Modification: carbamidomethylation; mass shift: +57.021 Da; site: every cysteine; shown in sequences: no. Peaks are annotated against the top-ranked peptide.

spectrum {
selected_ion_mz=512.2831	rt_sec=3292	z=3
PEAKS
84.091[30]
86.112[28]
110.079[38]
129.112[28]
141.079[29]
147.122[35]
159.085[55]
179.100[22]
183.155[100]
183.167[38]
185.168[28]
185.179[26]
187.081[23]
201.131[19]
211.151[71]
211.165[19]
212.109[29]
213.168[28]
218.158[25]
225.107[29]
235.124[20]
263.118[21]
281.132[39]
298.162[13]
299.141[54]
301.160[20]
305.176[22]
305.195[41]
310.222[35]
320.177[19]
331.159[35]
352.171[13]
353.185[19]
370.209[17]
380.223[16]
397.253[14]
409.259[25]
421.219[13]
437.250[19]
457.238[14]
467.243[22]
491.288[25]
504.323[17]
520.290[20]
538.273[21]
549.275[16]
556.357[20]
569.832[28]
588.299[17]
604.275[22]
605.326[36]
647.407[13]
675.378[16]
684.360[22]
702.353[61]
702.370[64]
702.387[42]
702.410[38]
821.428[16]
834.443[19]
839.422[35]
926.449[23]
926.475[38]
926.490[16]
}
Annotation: y3 at 305.176, y5 at 491.288, y10++ at 520.290, y6-NH3 at 588.299, y6 at 605.326, y7-H2O at 684.360, y7 at 702.370, y8-H2O at 821.428, y8 at 839.422, y9 at 926.475
Top hit: GEPIVISHPNSVSAK [confident, 99%]
Modifications: none; Intensity explained: 16%; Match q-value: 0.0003; Precursor neutral mass: 1533.827 Da; Order not shown by the fragments: G1-V5, S11-V12, S13-K15

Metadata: Conditions of this sample: organism: Helicobacter pylori. Proteins were digested with trypsin.